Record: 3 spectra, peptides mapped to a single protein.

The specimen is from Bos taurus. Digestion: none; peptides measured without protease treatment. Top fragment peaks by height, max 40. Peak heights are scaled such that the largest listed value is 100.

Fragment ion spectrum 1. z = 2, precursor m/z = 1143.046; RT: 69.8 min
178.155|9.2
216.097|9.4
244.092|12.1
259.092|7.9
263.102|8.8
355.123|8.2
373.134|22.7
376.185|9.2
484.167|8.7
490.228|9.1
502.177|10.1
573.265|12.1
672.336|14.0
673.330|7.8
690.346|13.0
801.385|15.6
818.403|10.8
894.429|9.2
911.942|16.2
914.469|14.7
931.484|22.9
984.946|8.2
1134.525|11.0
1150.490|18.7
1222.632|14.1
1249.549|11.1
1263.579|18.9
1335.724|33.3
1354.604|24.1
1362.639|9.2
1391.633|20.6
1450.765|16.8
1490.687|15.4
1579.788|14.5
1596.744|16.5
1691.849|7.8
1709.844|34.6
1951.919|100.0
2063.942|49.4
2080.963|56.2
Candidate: FDLNTVQIKYLDEENEEVS (prob. 0.99)
Fragment assignments: 216.097: int(NT), 244.092: int(EN), 259.092: int(EE), 263.102: b2, 355.123: int(EEN-18), 373.134: int(EEN), 376.185: b3, 490.228: b4, 502.177: int(EENE), 573.265: b5-18, 672.336: b6-18, 690.346: b6, 818.403: b7, 911.942: b15^2, 914.469: b8-17, 931.484: b8, 1134.525: precursor-17^2, 1222.632: b10, 1335.724: b11, 1354.604: y11, 1450.765: b12, 1579.788: b13, 1951.919: b16, 2063.942: b17-17, 2080.963: b17

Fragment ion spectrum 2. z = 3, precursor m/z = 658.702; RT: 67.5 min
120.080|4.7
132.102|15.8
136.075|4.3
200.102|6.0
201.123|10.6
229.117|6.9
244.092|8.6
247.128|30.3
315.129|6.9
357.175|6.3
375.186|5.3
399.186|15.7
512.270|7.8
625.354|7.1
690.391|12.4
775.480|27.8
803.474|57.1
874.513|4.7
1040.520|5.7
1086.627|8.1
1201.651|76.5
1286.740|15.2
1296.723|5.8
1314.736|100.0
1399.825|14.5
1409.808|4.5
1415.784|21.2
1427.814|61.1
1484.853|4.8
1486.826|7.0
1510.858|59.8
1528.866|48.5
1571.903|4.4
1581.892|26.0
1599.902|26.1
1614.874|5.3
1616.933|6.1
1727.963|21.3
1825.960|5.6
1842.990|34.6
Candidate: KRELYIPSVDLLTAQDL (prob. 0.99)
Fragment assignments: 132.102: y1, 136.075: Imm-Y, 200.102: int(AQ), 229.117: y2-18, 244.092: int(QD), 247.128: y2, 315.129: int(AQD), 357.175: y3-18, 375.186: y3, 399.186: int(PSVD), 512.270: int(PSVDL), 625.354: int(PSVDLL), 690.391: b5, 775.480: a6, 803.474: b6, 1086.627: b9, 1201.651: b10, 1286.740: a11, 1296.723: b11-18, 1314.736: b11, 1399.825: a12, 1409.808: b12-18, 1427.814: b12, 1510.858: b13-18, 1528.866: b13, 1571.903: a14, 1581.892: b14-18, 1599.902: b14, 1727.963: b15, 1825.960: b16-17, 1842.990: b16

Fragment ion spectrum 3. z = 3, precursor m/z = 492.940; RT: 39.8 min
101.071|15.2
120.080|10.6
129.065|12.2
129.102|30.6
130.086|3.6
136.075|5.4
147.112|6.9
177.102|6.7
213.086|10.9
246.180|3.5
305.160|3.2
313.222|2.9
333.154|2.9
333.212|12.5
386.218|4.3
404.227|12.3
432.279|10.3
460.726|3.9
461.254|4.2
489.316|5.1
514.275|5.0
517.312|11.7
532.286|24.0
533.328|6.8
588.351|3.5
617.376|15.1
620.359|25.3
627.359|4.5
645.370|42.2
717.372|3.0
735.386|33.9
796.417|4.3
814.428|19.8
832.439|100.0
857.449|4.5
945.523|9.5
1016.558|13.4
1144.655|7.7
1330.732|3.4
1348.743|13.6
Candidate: GAGFKALPDSTVSVK (prob. 0.99)
Fragment assignments: 101.071: a2, 120.080: Imm-F, 129.065: b2, 129.102: y1-18, 130.086: y1-17, 147.112: y1, 213.086: int(PD), 246.180: y2, 305.160: a4, 313.222: int(KAL), 333.154: b4, 333.212: y3, 404.227: int(AGFK), 432.279: y4, 461.254: b5, 514.275: b6-18, 532.286: b6, 533.328: y5, 617.376: a7, 620.359: y6, 627.359: b7-18, 645.370: b7, 717.372: y7-18, 735.386: y7, 814.428: y8-18, 832.439: y8, 857.449: b9, 945.523: y9, 1016.558: y10, 1144.655: y11, 1330.732: y13-18, 1348.743: y13

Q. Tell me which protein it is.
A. Next to BRCA1 gene 1 protein (NBR1, A6QQS9).

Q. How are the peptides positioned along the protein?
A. FDLNTVQIKYLDEENEEVS (39-57), KRELYIPSVDLLTAQDL (543-559), GAGFKALPDSTVSVK (612-626).

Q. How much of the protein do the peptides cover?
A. Out of 986 residues, 51; that is 5%.